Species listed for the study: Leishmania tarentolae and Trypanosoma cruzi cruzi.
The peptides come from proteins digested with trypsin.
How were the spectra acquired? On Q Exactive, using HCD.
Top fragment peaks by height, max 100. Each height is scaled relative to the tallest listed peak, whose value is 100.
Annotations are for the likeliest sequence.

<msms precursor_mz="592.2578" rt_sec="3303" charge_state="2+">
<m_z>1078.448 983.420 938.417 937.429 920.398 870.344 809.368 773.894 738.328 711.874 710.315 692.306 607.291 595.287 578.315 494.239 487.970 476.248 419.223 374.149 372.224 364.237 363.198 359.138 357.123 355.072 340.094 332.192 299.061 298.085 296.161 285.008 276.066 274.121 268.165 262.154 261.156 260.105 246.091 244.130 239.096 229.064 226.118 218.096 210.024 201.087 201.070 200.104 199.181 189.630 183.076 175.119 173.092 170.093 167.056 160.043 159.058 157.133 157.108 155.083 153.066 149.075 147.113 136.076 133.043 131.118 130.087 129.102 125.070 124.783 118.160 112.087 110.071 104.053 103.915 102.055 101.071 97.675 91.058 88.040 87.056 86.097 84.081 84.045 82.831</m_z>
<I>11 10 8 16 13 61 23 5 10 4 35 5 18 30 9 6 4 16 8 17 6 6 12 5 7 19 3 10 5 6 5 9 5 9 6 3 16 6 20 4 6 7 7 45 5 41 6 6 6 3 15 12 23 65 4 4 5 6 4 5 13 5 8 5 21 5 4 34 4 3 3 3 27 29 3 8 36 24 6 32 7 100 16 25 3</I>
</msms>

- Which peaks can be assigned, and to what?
  y(1)	175.12
y(2)	262.15
y(3)	363.20
y(4)	494.24
y(5)	595.29
y(6)	710.32
y(7)	870.34
y(8)	983.42
b(2)	201.09
y(1)-H2O	157.11
y(6)-H2O	692.31
b(2)-H2O	183.08
b(3)-H2O	296.16
a(1)	102.06
a(2)	173.09
imm E-H2O	84.05
imm L/I	86.10
imm D	88.04
imm M	104.05
imm R-NH3	112.09
imm C(cam)	133.04

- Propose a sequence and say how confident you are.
  EAIC(+57.02)DTMTSR, probability 0.99
Probably co-isolated: NMQAMMGSANK (2+, m/z 591.76): y(1) 147.11, b(2) 246.09, y(2) 261.16, y(3) 332.19, b(3) 374.15, y(4) 419.22, y(5) 476.25, y(7) 738.33, y(8) 809.37